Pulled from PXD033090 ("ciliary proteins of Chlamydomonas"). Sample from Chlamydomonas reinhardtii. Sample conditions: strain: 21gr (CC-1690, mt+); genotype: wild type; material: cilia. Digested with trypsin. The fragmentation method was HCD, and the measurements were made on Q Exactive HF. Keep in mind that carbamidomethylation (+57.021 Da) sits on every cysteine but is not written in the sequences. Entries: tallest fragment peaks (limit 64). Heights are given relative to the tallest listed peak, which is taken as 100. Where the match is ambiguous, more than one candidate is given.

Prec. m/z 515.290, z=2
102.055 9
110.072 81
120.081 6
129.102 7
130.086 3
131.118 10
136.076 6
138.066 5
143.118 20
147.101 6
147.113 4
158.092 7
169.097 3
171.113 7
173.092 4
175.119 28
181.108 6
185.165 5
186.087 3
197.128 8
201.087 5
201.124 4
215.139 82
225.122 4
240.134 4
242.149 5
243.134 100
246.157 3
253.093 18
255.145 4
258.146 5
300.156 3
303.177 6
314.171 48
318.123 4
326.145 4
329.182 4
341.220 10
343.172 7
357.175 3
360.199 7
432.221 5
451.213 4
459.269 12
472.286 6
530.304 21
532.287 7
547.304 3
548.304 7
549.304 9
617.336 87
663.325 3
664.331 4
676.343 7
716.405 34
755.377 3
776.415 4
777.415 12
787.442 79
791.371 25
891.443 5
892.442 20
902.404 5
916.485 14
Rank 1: LEAVSAVNAR
Confidence: 99%
Mods: none
Backbone bonds with an ion: 9 of 9
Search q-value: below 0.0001
Source protein: Flagellar-associated protein 172 (FAP172, A0A0A1GYE8)
Location: 816-825
Organism: Chlamydomonas reinhardtii
Observed mass: 1028.565 Da
Matched peaks: 243.13: b2 | 617.34: y6 | 215.14: a2 | 787.44: y8 | 314.17: b3 | 716.41: y7 | 175.12: y1 | 530.30: y5 | 143.12: internal AV-28 | 916.49: y9 | 459.27: y4 | 102.06: E immonium | 171.11: internal AV | 343.17: y3-17 | 158.09: y1-17 | 360.20: y3 | 258.15: internal AVS | 201.09: internal EA | 329.18: internal AVSA | 225.12: b2-18 | 173.09: internal EA-28 | 240.13: internal AVS-18 | 300.16: internal EAV | 246.16: y2 | 186.09: internal NA